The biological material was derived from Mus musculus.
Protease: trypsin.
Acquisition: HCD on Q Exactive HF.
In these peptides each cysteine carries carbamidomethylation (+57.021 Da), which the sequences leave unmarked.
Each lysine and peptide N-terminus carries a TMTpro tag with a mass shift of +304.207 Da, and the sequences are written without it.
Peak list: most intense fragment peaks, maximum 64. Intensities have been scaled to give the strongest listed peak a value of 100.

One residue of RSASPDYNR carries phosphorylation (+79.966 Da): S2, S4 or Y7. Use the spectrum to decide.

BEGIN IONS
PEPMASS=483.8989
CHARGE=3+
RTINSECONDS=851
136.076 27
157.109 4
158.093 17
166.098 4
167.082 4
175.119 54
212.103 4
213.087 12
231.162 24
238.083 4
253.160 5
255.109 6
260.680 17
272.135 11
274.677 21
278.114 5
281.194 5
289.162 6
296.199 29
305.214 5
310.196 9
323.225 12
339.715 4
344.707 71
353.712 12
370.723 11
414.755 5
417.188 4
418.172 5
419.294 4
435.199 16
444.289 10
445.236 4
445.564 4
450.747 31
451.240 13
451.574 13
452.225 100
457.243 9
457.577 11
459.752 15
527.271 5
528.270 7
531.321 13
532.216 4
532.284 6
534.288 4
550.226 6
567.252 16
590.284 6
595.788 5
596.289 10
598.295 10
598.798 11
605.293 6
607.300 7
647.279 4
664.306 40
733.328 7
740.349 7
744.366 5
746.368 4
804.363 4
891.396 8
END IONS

Modification site S4, peptide RSAS[Phospho]PDYNR. When tested against b2²⁺ at 274.677 and b3²⁺ at 310.196, the placement at S4 holds and the placement at S2 does not. Ion(s) y3 at 452.225, y4 at 567.252 and y5 at 664.306: match for S4, no match for Y7.

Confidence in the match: almost certain, 99%
Ion assignments: 452.23 y3, 344.71 b4-H3PO4²⁺, 175.12 y1, 664.31 y5, 450.75 b6-H3PO4²⁺, 136.08 imm(Y), 231.16 b1²⁺, 274.68 b2²⁺, 158.09 y1-NH3, 567.25 y4, 435.20 y3-NH3, 451.57 parent-H3PO4³⁺ iso1, 451.24 parent-H3PO4³⁺, 531.32 b2-NH3, 213.09 internal PD, 272.14 y2-NH3, 310.20 b3²⁺, 891.40 y8-H3PO4, 733.33 y6-H3PO4, 289.16 y2, 550.23 y4-NH3, 278.11 internal YN, 305.21 cleaved tag, 804.36 y7-H3PO4, 647.28 y5-NH3, 157.11 y1-H2O